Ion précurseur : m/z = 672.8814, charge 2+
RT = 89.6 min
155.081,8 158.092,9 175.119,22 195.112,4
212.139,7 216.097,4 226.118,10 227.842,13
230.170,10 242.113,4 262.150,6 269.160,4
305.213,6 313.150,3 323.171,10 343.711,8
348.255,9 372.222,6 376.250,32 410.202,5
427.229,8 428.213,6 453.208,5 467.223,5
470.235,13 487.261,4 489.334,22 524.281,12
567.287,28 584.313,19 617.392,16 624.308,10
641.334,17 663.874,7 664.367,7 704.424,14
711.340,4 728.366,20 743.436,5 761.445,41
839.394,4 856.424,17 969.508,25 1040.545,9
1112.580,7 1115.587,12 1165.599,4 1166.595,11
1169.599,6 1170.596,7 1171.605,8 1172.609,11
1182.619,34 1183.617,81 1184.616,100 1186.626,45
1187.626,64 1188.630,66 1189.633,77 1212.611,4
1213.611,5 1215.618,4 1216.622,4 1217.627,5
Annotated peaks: 175.119 y1+ | 262.150 y2+ | 487.261 y4+ | 584.313 y5+ | 641.334 y6+ | 728.366 y7+ | 856.424 y8+ | 969.508 y9+ | 376.250 b1+ | 489.334 b2+ | 617.392 b3+ | 704.424 b4+ | 761.445 b5+ | 158.092 y1-NH3+ | 470.235 y4-NH3+ | 567.287 y5-NH3+ | 624.308 y6-NH3+ | 711.340 y7-NH3+ | 839.394 y8-NH3+ | 743.436 b5-H2O+ | 348.255 a1+ | 663.874 precursor-H2O++ | 664.367 precursor-NH3++ | 242.113 SGP internal | 313.150 PQS internal | 323.171 PPQ internal | 410.202 PPQS internal | 305.213 tag ion
Possible peptides:
  [TMTpro]-ALQSGPPQSR (0.99)
Precursor mass error: +0.0 ppm
Intensity explained: 36%
Organism: Homo sapiens
Precursor neutral mass: 1343.748 Da

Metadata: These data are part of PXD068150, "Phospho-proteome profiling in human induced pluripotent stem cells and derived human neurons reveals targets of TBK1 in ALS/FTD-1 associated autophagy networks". The specimen is from Homo sapiens. Sample conditions: method: TMTpro 18-plex, Orbitrap HCD MS2. Enzyme used for proteolysis: trypsin. Dissociation method: HCD.